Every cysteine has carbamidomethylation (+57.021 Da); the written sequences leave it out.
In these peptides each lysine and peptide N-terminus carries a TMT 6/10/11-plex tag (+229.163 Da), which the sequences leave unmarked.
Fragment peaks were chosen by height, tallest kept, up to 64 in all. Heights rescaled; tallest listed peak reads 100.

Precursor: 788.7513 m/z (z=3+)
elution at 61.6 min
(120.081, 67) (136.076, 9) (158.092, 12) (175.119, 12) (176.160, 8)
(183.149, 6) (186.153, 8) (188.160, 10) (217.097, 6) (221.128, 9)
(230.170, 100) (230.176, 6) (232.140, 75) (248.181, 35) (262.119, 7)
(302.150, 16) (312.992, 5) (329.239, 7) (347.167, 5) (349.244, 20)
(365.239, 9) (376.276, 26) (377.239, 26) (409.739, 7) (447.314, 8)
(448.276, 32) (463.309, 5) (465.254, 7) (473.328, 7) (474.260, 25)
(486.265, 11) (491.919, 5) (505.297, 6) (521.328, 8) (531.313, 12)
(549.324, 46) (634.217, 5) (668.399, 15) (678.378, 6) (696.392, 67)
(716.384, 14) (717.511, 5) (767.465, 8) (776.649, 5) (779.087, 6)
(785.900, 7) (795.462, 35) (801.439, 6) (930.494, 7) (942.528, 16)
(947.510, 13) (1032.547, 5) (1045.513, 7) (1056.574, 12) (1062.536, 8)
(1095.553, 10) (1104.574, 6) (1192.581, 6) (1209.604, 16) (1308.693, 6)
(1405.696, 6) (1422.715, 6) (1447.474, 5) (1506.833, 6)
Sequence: FATFVFNVFDENKDGR
Estimated confidence: almost certain, 99%
PTMs: only the fixed ones | Precursor mass error: +0.2 ppm | Bonds covered: 14 of 15 | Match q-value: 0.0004 | Protein's organism: Rattus norvegicus | Observed mass: 2363.232 Da
Annotation:
(120.081, 67) [imm. F] (136.076, 9) [none] (158.092, 12) [y_1-NH3] (175.119, 12) [y_1] (176.160, 8) [none]
(183.149, 6) [none] (186.153, 8) [none] (188.160, 10) [none] (217.097, 6) [none] (221.128, 9) [none]
(230.170, 100) [cleaved tag] (230.176, 6) [none] (232.140, 75) [y_2] (248.181, 35) [none] (262.119, 7) [int FN]
(302.150, 16) [none] (312.992, 5) [none] (329.239, 7) [none] (347.167, 5) [y_3] (349.244, 20) [a_1]
(365.239, 9) [none] (376.276, 26) [none] (377.239, 26) [b_1] (409.739, 7) [y_5^2+] (447.314, 8) [none]
(448.276, 32) [b_2] (463.309, 5) [none] (465.254, 7) [y_6-H2O^2+] (473.328, 7) [none] (474.260, 25) [y_6^2+]
(486.265, 11) [none] (491.919, 5) [none] (505.297, 6) [none] (521.328, 8) [a_3] (531.313, 12) [b_3-H2O]
(549.324, 46) [b_3] (634.217, 5) [none] (668.399, 15) [a_4] (678.378, 6) [b_4-H2O] (696.392, 67) [b_4]
(716.384, 14) [none] (717.511, 5) [none] (767.465, 8) [a_5] (776.649, 5) [none] (779.087, 6) [none]
(785.900, 7) [none] (795.462, 35) [b_5] (801.439, 6) [y_5-NH3] (930.494, 7) [y_6-NH3] (942.528, 16) [b_6]
(947.510, 13) [y_6] (1032.547, 5) [none] (1045.513, 7) [y_7-NH3] (1056.574, 12) [b_7] (1062.536, 8) [y_7]
(1095.553, 10) [none] (1104.574, 6) [none] (1192.581, 6) [y_8-NH3] (1209.604, 16) [y_8] (1308.693, 6) [none]
(1405.696, 6) [y_10-NH3] (1422.715, 6) [y_10] (1447.474, 5) [none] (1506.833, 6) [none]

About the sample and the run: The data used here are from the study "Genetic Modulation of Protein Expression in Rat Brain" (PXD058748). The origin of the sample is Rattus norvegicus. Sample conditions: material: whole brain. Cleavage enzyme: trypsin. Spectra were acquired by HCD fragmentation; the instrument was Orbitrap Fusion.